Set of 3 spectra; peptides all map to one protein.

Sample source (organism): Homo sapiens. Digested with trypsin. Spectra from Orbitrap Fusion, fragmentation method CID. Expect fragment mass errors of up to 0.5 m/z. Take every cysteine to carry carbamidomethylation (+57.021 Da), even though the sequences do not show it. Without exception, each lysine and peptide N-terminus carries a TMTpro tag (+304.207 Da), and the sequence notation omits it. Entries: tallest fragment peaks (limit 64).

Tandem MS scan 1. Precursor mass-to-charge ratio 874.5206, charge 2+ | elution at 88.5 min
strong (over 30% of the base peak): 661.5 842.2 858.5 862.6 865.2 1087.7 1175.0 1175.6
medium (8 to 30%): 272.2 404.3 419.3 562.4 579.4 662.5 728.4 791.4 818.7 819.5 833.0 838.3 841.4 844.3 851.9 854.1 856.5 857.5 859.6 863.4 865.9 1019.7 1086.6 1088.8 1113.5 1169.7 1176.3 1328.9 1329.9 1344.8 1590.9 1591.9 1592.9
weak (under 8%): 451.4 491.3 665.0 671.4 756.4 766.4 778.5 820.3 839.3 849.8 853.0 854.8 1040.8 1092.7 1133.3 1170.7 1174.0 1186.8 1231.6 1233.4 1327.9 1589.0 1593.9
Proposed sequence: VSAVPQPADQK, probability 0.99
Fragment annotation: 451.4 = y1, 579.4 = y2, 862.6 = y5, 1087.7 = y7, 1186.8 = y8, 1344.8 = y10, 404.3 = b1, 491.3 = b2, 562.4 = b3, 661.5 = b4, 1169.7 = b9, 1327.9 = y10-NH3, 865.2 = prec-H2O++, 662.5 = b4 isotope, 863.4 = y5 isotope, 1088.8 = y7 isotope, 1170.7 = b9 isotope

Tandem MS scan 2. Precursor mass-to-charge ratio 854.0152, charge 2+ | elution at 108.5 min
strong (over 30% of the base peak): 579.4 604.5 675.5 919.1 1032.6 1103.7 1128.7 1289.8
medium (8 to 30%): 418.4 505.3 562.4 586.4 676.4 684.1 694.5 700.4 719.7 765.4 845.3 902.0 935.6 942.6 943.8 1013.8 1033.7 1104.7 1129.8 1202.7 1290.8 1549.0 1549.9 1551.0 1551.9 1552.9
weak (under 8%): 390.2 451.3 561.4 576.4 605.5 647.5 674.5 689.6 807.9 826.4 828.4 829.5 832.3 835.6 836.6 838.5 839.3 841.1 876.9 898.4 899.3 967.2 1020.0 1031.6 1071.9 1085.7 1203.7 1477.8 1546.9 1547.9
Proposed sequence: ISVAPGLADQK, probability 0.99
Fragment annotation: 451.3 = y1, 579.4 = y2, 694.5 = y3, 765.4 = y4, 935.6 = y6, 1032.6 = y7, 1103.7 = y8, 1202.7 = y9, 1289.8 = y10, 418.4 = b1, 505.3 = b2, 604.5 = b3, 675.5 = b4, 829.5 = b6, 942.6 = b7, 1013.8 = b8, 1128.7 = b9, 561.4 = y2-H2O, 562.4 = y2-NH3, 1085.7 = y8-H2O, 586.4 = b3-H2O, 390.2 = a1, 576.4 = a3, 647.5 = a4, 845.3 = prec-H2O++, 605.5 = b3 isotope, 676.4 = b4 isotope, 1033.7 = y7 isotope, 1104.7 = y8 isotope, 1129.8 = b9 isotope, 1203.7 = y9 isotope, 1290.8 = y10 isotope

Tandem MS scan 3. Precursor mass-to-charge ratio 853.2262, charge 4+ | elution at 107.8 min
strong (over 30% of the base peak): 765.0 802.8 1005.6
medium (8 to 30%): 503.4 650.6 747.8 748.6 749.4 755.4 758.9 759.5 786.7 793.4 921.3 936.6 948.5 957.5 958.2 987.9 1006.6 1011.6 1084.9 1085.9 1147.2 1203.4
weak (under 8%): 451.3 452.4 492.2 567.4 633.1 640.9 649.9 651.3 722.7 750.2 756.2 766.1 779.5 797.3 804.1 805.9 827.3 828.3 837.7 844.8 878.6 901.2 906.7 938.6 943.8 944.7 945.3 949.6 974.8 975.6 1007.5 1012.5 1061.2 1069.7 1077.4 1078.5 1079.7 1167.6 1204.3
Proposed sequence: EKPGIFYQQTLPGSHIPEEAQK, probability 0.99
Fragment annotation: 451.3 = y1, 650.6 = y3, 779.5 = y4, 1005.6 = y6, 503.4 = y6++, 749.4 = y11++, 786.7 = b8++, 957.5 = b11++, 765.0 = b15+++, 1203.4 = b16++, 802.8 = b16+++, 948.5 = b11-H2O++, 1006.6 = y6 isotope

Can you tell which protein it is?
Centrosome-associated protein ALMS1 (ALMS1, Q8TCU4).